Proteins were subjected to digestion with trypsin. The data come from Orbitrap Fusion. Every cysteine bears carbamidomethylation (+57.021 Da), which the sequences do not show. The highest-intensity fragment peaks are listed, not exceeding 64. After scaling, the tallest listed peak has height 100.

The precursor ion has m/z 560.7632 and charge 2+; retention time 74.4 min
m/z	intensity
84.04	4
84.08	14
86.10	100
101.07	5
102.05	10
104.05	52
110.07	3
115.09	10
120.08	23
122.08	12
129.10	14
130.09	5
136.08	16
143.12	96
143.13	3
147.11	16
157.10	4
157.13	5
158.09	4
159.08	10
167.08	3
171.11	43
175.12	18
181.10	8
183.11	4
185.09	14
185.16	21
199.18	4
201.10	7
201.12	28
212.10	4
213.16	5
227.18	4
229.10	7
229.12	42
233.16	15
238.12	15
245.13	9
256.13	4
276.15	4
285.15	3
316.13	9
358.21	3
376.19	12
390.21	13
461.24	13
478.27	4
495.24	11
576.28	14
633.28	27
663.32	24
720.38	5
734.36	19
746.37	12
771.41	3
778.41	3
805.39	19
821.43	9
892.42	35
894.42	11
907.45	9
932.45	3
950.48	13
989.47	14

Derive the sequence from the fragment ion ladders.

Precursor m/z = 560.7632, charge = 2+, neutral mass = 1119.512 Da.

With water plus a proton (19.018) as the starting point, the y ladder from the C-terminus reads:
y1 175.12: +156.10 = R
y? 390.21: +215.09 = a gap (could be N + T, or Q + S, in either order)
y? 576.28: +186.07 = W
y? 663.32: +87.04 = S
y? 734.36: +71.04 = A
y? 805.39: +71.03 = A
y? 892.42: +87.03 = S
y? 989.47: +97.05 = P
Going from the last y ion to the whole peptide (MH+): 131.05 = M

b series, read from the N-terminus, starting from a proton (1.007):
b2 229.10: +228.09 = a gap (could be D + L/I, or E + V, or M + P, or N + N, in either order)
b3 316.13: +87.03 = S

Combined: MPSAASW[gap 215.09]R. These steps give only the mass of each gap.

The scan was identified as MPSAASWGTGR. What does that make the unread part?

GTG weighs 215.091, for the gap of 215.09.
Total: 1119.513 Da calculated, 1119.512 Da from the precursor.

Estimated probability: 0.99
Assignments: [(104.05, "immonium M"), (158.09, "y1-NH3"), (175.12, "y1"), (201.10, "a2"), (229.10, "b2"), (238.12, "internal PSA-H2O"), (256.13, "internal PSA"), (316.13, "b3"), (390.21, "y4"), (495.24, "y10++"), (576.28, "y5"), (663.32, "y6"), (734.36, "y7"), (805.39, "y8"), (892.42, "y9"), (989.47, "y10")]